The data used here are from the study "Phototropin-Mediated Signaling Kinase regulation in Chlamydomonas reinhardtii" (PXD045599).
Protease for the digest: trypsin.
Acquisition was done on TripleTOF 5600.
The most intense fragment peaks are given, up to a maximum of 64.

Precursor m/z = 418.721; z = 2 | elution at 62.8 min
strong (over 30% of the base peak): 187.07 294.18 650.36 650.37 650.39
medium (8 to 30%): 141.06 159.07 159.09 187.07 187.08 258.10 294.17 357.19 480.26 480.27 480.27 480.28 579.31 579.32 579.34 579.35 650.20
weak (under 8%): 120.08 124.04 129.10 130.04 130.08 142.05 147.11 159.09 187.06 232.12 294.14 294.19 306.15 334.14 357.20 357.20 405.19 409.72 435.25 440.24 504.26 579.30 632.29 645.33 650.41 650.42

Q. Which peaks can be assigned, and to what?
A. 147.11 [y1 +K], 294.18 [y2 +F], 480.26 [y3 +W], 579.32 [y4 +V], 650.37 [y5 +A], 187.07 [b2 +GE], 159.07 [a2], 409.72 [prec-H2O++], 357.19 [internal AVW], 504.26 [internal AVWF], 159.09 [W immonium]

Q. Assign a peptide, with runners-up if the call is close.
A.
  GEAVWFK [confident, 98%]

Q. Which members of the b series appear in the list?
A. b2.

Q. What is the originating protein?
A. Chlorophyll a-b binding protein of LHCII type I, chloroplastic (cabII-1, P14273), residues 114 to 120; number of other genes with the same peptide: 11.